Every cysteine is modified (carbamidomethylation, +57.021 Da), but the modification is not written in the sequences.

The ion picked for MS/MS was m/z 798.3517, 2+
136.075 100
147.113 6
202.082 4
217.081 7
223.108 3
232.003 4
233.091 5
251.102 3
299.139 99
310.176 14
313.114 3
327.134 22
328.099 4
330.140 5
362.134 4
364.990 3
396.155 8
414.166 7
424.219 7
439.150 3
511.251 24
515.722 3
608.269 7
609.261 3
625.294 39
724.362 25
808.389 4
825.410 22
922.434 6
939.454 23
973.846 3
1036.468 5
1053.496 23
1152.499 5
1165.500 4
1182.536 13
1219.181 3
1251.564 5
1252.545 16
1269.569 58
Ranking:
  YYSENNTVNSNYK, probability 0.99
Chemical formula: C69H98N18O26 | Precursor error: -0.7 ppm | Intensity explained: 94% | Bonds covered: 11 of 12 | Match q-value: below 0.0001 | Taxon: Flavobacterium johnsoniae | Measured neutral mass: 1594.689 Da
Fragment ions: imm Y at 136.075, y1 at 147.113, int NS at 202.082, int SE at 217.081, int YS-28 at 223.108, int YS-18 at 233.091, int YS at 251.102, a2 at 299.139, y2 at 310.176, b2 at 327.134, int NNT at 330.140, b3-18 at 396.155, b3 at 414.166, y3 at 424.219, y4 at 511.251, y5-17 at 608.269, y5 at 625.294, y6 at 724.362, y7-17 at 808.389, y7 at 825.410, y8-17 at 922.434, y8 at 939.454, y9-17 at 1036.468, y9 at 1053.496, y10-17 at 1165.500, y10 at 1182.536, y11-18 at 1251.564, y11-17 at 1252.545, y11 at 1269.569

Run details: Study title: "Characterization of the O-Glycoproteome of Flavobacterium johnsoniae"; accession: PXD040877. Sample organism: Flavobacterium johnsoniae UW101. Experimental condition: strain: UW101; extract: SDS-PAGE gel bands, trypsin digest. The proteins had been digested by trypsin. The peptides were measured on Orbitrap Fusion Lumos.